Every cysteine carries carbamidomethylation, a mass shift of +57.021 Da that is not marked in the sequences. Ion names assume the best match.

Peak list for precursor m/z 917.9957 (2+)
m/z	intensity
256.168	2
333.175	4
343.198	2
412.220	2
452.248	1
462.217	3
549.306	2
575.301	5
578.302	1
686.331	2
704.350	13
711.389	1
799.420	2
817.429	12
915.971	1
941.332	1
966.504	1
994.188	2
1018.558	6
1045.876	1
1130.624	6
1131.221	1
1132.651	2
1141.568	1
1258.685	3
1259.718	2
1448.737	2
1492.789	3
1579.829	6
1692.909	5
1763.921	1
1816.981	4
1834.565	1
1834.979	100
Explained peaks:
256.168 → b3+
333.175 → y3+
343.198 → b4+
412.220 → b5-H2O+
462.217 → y4+
575.301 → y5+
686.331 → y6-H2O+
704.350 → y6+
799.420 → y7-H2O+
817.429 → y7+
1018.558 → b9+
1130.624 → y9+
1258.685 → y10+
1492.789 → y12+
1579.829 → y13+
1692.909 → y14+
1763.921 → y15+
1834.979 → prec+
Likeliest peptide: AALSSFQK[+86.0368]VLELEGEK
Estimated probability: 0.90
Modified residues: hydroxyisobutyrylation on K8
Monoisotopic mass: 1833.9724 Da
Error: +2.4 ppm
Explained intensity: 87%
Backbone bonds with an ion: 11 of 15
From protein: COP9 signalosome complex subunit 2 (Cops2, P61202)

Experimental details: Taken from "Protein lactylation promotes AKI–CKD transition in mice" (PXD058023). This one is from Mus musculus. Conditions of this sample: material: kidney. Proteins were digested with trypsin. MS used: timsTOF Pro. The software merged each recognised isotope cluster into one peak at charge 1.